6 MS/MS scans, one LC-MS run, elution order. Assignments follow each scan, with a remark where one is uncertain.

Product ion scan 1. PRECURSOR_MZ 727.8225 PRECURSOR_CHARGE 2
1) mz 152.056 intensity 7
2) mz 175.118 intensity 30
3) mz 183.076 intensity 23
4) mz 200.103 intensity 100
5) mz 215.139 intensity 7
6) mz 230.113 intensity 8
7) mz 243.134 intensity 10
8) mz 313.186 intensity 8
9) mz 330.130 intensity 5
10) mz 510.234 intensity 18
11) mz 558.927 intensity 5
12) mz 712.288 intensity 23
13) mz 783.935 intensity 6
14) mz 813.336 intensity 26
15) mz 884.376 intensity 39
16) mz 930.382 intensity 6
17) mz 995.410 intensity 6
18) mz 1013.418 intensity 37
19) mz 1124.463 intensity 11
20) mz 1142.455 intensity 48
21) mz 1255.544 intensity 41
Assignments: 175.118 [y(1) +R]; 510.234 [y(3) +YD[Carbamidomethyl]]; 712.288 [y(5) +SD]; 813.336 [y(6) +T]; 884.376 [y(7) +A]; 1013.418 [y(8) +E]; 1142.455 [y(9) +E]; 1255.544 [y(10) +I]; 200.103 [b(2) +AQ]; 313.186 [b(3) +I]; 995.410 [y(8)-H2O]; 183.076 [b(2)-NH3]; 215.139 [internal IE-CO]; 243.134 [internal IE]; 330.130 [internal EEA]
Suggested sequence: AQIEEATSDYD[Carbamidomethyl]R (prob. 70%)

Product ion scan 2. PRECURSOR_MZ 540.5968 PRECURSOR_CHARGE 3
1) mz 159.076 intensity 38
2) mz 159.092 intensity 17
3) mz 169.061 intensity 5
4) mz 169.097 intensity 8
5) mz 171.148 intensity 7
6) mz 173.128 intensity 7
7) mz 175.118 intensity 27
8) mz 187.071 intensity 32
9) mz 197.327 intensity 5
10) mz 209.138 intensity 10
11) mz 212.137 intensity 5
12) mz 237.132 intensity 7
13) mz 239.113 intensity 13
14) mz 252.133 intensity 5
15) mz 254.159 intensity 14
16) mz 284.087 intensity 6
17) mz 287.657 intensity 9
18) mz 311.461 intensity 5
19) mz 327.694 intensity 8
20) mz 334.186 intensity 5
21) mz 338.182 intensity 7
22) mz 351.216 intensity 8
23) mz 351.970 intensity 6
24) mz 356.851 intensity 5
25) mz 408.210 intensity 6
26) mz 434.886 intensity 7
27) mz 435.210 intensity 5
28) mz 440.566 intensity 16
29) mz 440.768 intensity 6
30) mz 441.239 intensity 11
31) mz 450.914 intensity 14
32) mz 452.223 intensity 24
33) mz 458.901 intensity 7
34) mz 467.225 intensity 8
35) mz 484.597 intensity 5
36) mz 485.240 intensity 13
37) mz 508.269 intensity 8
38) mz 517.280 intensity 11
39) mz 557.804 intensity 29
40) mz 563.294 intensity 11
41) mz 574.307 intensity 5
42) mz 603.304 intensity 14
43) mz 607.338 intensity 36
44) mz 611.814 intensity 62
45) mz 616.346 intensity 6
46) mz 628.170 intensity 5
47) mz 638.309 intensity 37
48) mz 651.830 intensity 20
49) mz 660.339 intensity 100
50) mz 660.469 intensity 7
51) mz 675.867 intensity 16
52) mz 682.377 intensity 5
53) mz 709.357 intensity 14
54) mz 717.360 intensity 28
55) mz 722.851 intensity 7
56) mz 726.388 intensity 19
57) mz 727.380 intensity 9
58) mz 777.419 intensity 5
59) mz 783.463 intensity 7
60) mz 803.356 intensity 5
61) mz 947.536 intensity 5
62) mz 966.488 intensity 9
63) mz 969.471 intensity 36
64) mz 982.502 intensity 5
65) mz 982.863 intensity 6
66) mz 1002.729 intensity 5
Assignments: 175.118 [y(1) +R]; 338.182 [y(2) +Y]; 452.223 [y(4) +GG]; 638.309 [y(5) +W]; 969.471 [y(8) +PPH]; 485.240 [y(8)²⁺]; 563.294 [y(9)²⁺ +R]; 611.814 [y(10)²⁺ +P]; 660.339 [y(11)²⁺ +P]; 440.566 [y(11)³⁺]; 717.360 [y(12)²⁺ +N]; 187.071 [b(2) +GE]; 982.502 [b(9)]; 603.304 [y(10)-NH3²⁺]; 651.830 [y(11)-NH3²⁺]; 169.061 [b(2)-H2O]; 284.087 [b(3)-NH3]; 159.076 [a(2)]; 254.159 [internal PR]; 351.216 [internal PPR]; 682.377 [internal PPRPPH]; 159.092 [imm W]
Suggested sequence: GENPPRPPHWGGYR (prob. 99%)
Backbone bonds with an ion: 9 of 13
From protein: Pyridoxine/pyridoxamine 5'-phosphate oxidase (pdxH, Q1LK07)
Protein positions: 162-175
Species: Cupriavidus metallidurans

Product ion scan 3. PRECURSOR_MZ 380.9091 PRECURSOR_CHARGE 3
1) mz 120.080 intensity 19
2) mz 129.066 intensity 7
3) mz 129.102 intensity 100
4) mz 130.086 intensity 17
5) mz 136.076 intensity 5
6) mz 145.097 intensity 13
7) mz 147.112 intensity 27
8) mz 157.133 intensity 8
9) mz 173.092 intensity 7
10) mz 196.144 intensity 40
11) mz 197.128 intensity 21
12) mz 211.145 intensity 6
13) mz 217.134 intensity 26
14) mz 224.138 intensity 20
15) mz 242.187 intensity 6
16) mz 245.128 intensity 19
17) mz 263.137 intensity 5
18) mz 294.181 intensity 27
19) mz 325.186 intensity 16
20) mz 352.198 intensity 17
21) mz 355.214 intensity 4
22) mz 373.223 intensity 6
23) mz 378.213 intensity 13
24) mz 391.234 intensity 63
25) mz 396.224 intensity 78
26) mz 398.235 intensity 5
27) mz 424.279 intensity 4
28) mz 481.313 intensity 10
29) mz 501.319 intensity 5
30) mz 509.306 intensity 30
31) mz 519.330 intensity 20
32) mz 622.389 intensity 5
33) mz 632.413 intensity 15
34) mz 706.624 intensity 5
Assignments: 147.112 [y(1) +K]; 294.181 [y(2) +F]; 391.234 [y(3) +P]; 519.330 [y(4) +K]; 632.413 [y(5) +I]; 325.186 [b(3) +QIT[Dehydrated]]; 396.224 [b(4) +A]; 509.306 [b(5) +I]; 622.389 [b(6) +I]; 129.102 [y(1)-H2O]; 130.086 [y(1)-NH3]; 373.223 [y(3)-H2O]; 501.319 [y(4)-H2O]; 224.138 [b(2)-H2O]; 378.213 [b(4)-H2O]; 481.313 [a(5)]; 197.128 [internal IT[Dehydrated]]; 217.134 [internal PF-CO]; 242.187 [internal IK]; 245.128 [internal PF]; 120.080 [imm F]
Suggested sequence: QIT[Dehydrated]AIIKPFK (prob. 80%)

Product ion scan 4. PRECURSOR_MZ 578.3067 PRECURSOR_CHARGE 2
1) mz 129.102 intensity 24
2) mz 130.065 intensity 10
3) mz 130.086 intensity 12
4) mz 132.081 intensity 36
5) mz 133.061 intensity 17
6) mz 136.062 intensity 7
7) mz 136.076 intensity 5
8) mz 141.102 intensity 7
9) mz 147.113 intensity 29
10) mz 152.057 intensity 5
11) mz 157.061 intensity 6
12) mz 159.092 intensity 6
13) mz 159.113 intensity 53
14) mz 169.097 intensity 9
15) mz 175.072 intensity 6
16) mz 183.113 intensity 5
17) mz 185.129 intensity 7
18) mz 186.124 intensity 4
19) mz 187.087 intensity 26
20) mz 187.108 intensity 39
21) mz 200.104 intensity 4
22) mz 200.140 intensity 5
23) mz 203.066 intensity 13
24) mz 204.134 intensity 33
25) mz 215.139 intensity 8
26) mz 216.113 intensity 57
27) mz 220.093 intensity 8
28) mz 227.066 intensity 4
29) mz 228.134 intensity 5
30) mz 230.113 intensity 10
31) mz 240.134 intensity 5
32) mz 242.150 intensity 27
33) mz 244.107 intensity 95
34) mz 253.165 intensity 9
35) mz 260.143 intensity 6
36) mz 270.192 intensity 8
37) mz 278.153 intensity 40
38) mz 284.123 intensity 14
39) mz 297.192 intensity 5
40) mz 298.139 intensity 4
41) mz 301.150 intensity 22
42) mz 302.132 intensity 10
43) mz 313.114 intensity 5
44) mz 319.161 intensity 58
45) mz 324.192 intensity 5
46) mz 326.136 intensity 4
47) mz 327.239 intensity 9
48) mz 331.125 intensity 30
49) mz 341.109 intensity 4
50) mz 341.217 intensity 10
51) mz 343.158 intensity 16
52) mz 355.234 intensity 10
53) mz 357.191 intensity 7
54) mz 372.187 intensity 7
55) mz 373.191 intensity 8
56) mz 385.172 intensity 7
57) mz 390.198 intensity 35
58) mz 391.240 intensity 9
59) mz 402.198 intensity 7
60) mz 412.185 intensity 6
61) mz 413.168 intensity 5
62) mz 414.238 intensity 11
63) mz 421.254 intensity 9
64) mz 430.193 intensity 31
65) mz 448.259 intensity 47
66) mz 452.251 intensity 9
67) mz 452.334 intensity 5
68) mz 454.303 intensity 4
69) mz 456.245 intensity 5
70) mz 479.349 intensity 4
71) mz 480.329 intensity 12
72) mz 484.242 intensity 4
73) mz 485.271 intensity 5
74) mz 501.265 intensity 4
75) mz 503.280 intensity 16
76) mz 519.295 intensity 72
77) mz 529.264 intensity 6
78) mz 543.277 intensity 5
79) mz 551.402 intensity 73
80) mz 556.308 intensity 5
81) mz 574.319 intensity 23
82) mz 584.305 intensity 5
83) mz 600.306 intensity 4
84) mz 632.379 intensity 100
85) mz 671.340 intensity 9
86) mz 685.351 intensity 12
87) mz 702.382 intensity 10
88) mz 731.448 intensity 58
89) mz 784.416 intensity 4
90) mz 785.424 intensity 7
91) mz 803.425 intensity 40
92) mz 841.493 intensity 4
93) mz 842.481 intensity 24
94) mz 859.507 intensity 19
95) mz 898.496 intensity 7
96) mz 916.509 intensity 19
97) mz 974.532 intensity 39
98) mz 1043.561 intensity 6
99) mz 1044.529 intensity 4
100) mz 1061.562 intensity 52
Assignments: 215.139 [y(2) +VP]; 671.340 [y(7)]; 784.416 [y(8) +I]; 230.113 [b(2) +TQ]; 301.150 [b(3) +A]; 372.187 [b(4) +A]; 485.271 [b(5) +I]; 556.308 [b(6) +A]; 685.351 [b(7) +E]; 284.123 [b(3)-NH3]
Suggested sequence: TQAAIAEQAGVP (prob. 65%)

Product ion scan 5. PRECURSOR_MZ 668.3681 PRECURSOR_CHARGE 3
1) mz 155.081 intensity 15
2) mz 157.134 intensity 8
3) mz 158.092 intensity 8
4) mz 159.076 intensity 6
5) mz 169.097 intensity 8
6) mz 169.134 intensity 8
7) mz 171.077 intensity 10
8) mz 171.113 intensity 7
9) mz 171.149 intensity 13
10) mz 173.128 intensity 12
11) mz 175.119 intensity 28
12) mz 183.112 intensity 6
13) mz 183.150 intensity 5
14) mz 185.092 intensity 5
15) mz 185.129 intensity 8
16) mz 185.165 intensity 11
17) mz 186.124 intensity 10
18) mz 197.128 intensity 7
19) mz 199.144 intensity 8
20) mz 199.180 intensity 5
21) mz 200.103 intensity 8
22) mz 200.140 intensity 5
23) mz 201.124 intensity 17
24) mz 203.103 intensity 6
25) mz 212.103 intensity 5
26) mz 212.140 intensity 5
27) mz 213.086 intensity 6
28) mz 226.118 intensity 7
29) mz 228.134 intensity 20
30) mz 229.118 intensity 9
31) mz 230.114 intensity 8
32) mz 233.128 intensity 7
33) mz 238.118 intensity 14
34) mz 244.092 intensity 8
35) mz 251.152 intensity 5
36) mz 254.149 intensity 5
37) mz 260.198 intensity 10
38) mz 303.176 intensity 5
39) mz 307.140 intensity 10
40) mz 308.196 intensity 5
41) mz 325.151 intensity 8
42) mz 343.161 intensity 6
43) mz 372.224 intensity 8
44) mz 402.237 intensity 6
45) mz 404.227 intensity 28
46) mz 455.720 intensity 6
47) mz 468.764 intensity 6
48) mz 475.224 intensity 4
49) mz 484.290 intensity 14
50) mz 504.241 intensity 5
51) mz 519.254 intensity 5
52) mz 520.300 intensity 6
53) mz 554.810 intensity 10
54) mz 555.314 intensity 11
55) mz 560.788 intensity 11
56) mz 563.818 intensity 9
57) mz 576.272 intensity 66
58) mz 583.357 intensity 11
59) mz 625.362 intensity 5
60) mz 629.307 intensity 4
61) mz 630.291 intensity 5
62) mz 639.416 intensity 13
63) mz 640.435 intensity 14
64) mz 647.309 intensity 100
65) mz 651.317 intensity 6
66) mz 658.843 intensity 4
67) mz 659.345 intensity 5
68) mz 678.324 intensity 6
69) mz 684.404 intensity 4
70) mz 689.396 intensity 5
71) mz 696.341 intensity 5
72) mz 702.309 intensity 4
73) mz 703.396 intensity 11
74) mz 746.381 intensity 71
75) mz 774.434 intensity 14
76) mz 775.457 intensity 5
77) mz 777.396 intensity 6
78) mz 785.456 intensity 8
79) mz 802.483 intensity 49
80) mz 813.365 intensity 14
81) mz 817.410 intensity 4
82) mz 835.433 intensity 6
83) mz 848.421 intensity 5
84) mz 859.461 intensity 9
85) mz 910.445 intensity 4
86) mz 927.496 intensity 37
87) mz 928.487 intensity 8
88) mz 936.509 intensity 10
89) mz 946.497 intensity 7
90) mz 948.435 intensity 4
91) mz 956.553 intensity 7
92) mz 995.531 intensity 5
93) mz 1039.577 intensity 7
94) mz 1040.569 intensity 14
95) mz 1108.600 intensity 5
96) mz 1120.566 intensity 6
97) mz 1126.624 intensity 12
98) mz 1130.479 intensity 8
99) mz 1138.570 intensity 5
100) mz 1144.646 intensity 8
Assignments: 175.119 [y(1) +R]; 404.227 [y(3) +QT]; 519.254 [y(4) +D]; 576.272 [y(5) +G]; 647.309 [y(6) +A]; 746.381 [y(7) +V]; 859.461 [y(8) +L]; 946.497 [y(9) +S]; 228.134 [b(2) +IN]; 639.416 [b(5) +IK[Carbamidomethyl]L]; 802.483 [b(6) +Y]; 956.553 [b(8) +PG]; 1144.646 [b(10) +TS]; 158.092 [y(1)-NH3]; 629.307 [y(6)-H2O]; 630.291 [y(6)-NH3]; 928.487 [y(9)-H2O]; 936.509 [y(17)-H2O²⁺]; 785.456 [b(6)-NH3]; 1039.577 [b(9)-H2O]; 1040.569 [b(9)-NH3]; 520.300 [b(9)-H2O²⁺]; 1126.624 [b(10)-H2O]; 563.818 [b(10)-H2O²⁺]; 200.140 [a(2)]; 155.081 [internal PG]; 159.076 [internal GT]; 171.113 [internal VA]; 173.128 [internal SL-CO]; 183.112 [internal SL-H2O]; 201.124 [internal SL]; 212.103 [internal QT-H2O]; 230.114 [internal QT]; 244.092 [internal DQ]; 343.161 [internal PGTS]; 555.314 [internal PGTSLV]
Suggested sequence: INIK[Carbamidomethyl]LYPGTSLVAGDQTR (prob. 70%)

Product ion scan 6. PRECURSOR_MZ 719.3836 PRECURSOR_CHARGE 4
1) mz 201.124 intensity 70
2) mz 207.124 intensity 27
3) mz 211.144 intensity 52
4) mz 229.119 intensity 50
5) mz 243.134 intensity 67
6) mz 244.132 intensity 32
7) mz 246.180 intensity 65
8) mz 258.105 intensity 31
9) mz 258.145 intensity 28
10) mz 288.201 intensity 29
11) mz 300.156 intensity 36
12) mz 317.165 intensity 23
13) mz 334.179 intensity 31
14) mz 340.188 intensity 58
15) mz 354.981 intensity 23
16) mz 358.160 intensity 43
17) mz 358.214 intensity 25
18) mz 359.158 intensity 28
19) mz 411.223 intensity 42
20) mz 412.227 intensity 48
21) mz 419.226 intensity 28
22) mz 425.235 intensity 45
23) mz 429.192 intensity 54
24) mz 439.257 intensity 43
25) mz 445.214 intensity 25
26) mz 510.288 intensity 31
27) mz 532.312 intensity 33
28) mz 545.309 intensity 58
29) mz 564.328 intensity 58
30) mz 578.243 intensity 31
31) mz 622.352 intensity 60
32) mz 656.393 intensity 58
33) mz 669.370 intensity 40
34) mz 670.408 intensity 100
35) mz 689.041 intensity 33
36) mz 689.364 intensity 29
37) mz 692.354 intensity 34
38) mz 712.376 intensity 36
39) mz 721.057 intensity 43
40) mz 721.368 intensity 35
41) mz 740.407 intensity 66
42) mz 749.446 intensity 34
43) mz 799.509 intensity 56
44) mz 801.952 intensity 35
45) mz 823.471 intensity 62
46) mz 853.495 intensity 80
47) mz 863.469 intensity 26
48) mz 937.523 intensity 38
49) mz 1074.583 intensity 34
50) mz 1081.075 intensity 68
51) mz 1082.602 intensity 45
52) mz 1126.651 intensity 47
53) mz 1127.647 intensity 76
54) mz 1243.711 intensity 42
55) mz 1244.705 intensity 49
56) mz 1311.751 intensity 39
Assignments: 419.226 [y(5)]; 532.312 [y(6) +L]; 669.370 [y(7) +H]; 740.407 [y(8) +A]; 853.495 [y(9) +I]; 545.309 [y(11)²⁺ +HV]; 1243.711 [y(13) +PG]; 622.352 [y(13)²⁺]; 1081.075 [y(21)²⁺]; 721.057 [y(21)³⁺]; 244.132 [b(3) +TAA]; 359.158 [b(4) +D]; 712.376 [b(20)³⁺]; 258.145 [y(6)-NH3²⁺]; 300.156 [internal ADI]; 340.188 [internal ELP]; 358.160 [internal DIE]; 1244.705 [y(13) M+1]
Suggested sequence: TAADIELPHDVEIINPGHVIAHLSAGGK (prob. 90%)
Backbone bonds with an ion: 10 of 27
From protein: DNA-directed RNA polymerase subunit alpha (rpoA, Q1LI63)
Protein positions: 108-135
Species: Cupriavidus metallidurans

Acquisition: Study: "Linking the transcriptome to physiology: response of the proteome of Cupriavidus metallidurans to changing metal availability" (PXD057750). The sample analysed here came from Cupriavidus metallidurans CH34. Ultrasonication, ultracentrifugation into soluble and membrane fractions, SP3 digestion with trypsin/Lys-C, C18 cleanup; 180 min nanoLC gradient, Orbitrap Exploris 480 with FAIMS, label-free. Conditions of this sample: medium: Tris-buffered mineral salt medium with sodium gluconate. Protease: trypsin. Tandem mass spectra were obtained on Orbitrap Exploris 480 by means of HCD fragmentation.